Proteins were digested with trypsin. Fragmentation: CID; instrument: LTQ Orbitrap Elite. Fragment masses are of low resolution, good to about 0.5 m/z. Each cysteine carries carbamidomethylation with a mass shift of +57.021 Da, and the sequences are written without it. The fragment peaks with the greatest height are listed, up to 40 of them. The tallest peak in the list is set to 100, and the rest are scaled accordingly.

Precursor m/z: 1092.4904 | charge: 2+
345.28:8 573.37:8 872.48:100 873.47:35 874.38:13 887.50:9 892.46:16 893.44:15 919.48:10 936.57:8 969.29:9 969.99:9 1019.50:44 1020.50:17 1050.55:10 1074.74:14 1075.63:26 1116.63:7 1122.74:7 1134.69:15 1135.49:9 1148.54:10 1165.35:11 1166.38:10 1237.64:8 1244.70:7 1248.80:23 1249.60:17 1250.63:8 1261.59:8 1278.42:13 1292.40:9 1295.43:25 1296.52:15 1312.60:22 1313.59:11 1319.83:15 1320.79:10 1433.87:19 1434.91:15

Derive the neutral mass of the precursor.
The neutral mass is 2182.966 Da, from (m/z − 1.00728) × 2.

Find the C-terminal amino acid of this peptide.
Arginine, symbol R.

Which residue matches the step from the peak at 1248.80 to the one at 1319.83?
The match is alanine (A): gap 71.03, residue mass 71.04.

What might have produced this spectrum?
{"DMFNNENANDFPTTEVVAR": "99%"}

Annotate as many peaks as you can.
  872.48 y8
  1019.50 y9
  873.47 y8 isotope
  1295.43 b11-NH3
  1248.80 y11
  1312.60 b11
  1433.87 y13
  1020.50 y9 isotope
  1319.83 y12
  1434.91 y13 isotope
  1134.69 y10
  1296.52 b11-NH3 isotope
  1313.59 b11 isotope
  1165.35 b10
  1320.79 y12 isotope
  1148.54 b10-NH3
  919.48 b8-NH3
  1050.55 b9
  1166.38 b10 isotope
  1135.49 y10 isotope
  936.57 b8
  345.28 y3
  573.37 y5
  1116.63 y10-H2O

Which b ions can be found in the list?
b8, b9, b10 and b11.

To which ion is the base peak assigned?
Peak m/z 872.48 -> y8: the last 8 residues (PTTEVVAR), charge 1+.

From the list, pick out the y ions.
y3, y5, y8, y9, y10, y11, y12 and y13.

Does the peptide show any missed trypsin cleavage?
None were missed.